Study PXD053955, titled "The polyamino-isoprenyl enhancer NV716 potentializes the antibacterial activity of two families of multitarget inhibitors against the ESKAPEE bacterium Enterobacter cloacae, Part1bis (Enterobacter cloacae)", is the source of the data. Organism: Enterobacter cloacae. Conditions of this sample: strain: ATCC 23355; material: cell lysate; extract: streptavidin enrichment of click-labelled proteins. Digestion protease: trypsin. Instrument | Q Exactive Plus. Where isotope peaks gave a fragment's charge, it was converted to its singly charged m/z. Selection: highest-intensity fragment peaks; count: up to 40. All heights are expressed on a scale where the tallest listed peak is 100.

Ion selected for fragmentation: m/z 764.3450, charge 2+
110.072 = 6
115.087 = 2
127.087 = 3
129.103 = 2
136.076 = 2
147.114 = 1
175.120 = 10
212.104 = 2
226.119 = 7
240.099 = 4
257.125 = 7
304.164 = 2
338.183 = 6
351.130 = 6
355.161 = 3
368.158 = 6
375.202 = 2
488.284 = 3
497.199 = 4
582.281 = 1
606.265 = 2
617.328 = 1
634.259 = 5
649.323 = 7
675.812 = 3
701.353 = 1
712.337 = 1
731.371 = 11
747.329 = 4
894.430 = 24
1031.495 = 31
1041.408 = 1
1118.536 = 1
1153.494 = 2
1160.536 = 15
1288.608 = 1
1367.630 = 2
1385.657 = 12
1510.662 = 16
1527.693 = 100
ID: [Formyl]-NPQEHYNELAER - probable
Mass error: +0.3 ppm
Matched peaks:
110.072 = 6 [imm(H)]
115.087 = 2 [unknown]
127.087 = 3 [unknown]
129.103 = 2 [unknown]
136.076 = 2 [imm(Y)]
147.114 = 1 [unknown]
175.120 = 10 [y1]
212.104 = 2 [a2]
226.119 = 7 [int PQ]
240.099 = 4 [b2]
257.125 = 7 [unknown]
304.164 = 2 [y2]
338.183 = 6 [unknown]
351.130 = 6 [b3-NH3]
355.161 = 3 [int PQE]
368.158 = 6 [b3]
375.202 = 2 [y3]
488.284 = 3 [y4]
497.199 = 4 [b4]
582.281 = 1 [unknown]
606.265 = 2 [a5]
617.328 = 1 [y5]
634.259 = 5 [b5]
649.323 = 7 [unknown]
675.812 = 3 [unknown]
701.353 = 1 [unknown]
712.337 = 1 [unknown]
731.371 = 11 [y6]
747.329 = 4 [unknown]
894.430 = 24 [y7]
1031.495 = 31 [y8]
1041.408 = 1 [unknown]
1118.536 = 1 [unknown]
1153.494 = 2 [b9]
1160.536 = 15 [y9]
1288.608 = 1 [y10]
1367.630 = 2 [y11-H2O]
1385.657 = 12 [y11]
1510.662 = 16 [unknown]
1527.693 = 100 [parent]